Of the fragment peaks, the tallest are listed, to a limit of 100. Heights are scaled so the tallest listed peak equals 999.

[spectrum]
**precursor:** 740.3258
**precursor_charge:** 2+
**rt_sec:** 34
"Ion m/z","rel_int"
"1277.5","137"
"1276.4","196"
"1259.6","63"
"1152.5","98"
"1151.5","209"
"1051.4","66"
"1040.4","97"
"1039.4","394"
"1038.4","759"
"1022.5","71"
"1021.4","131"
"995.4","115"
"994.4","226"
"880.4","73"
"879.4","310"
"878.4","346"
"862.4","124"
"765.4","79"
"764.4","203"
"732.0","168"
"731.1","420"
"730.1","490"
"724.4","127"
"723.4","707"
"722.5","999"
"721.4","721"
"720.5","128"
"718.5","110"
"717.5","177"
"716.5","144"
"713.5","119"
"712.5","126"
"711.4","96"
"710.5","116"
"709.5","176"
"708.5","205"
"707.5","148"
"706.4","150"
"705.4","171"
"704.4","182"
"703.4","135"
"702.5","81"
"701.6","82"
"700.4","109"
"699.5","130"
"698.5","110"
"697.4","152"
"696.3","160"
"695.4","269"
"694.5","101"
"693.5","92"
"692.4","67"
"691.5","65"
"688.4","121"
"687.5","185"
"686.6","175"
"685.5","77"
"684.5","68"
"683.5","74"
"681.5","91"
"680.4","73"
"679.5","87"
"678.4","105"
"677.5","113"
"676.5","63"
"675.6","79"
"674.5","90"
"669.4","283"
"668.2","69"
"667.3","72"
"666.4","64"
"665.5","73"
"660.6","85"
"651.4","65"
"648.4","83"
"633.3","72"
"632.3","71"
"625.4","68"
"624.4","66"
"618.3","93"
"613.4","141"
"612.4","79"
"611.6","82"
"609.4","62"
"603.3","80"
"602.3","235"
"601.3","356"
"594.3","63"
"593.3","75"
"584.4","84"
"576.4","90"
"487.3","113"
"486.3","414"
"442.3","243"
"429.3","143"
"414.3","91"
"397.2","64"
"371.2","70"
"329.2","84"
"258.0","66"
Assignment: AADALC(cam)NYDGPQGK (99%)
PTMs: carbamidomethylation on C6
Chemical formula: C61H94N18O23S
Theoretical neutral mass: 1478.6460 Da
Mass error: -6.0 ppm
Backbone bonds with an ion: 10 of 13
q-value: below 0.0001
Neutral mass: 1478.637 Da
Matched peaks: b3 (258.0), b4 (329.2), y4 (429.3), b5 (442.3), y5 (486.3), y5 13C (487.3), y10(2+) (576.4), y6 (601.3), b6 (602.3), b6 13C (603.3), y12(2+) (669.4), y7 (764.4), y7 13C (765.4), b8-17 (862.4), y8 (878.4), b9 (994.4), b9 13C (995.4), y9-17 (1021.4), y9-17 13C (1022.5), y9 (1038.4), y9 13C (1039.4), b10 (1051.4), y10 (1151.5), y10 13C (1152.5), b12-17 (1259.6), b12 (1276.4), b12 13C (1277.5)

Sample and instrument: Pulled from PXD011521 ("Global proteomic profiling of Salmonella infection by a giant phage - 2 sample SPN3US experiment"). Protease: trypsin. Measurements were performed with LTQ Orbitrap Velos as the instrument. The fragment scans are low resolution (about ±0.5 m/z).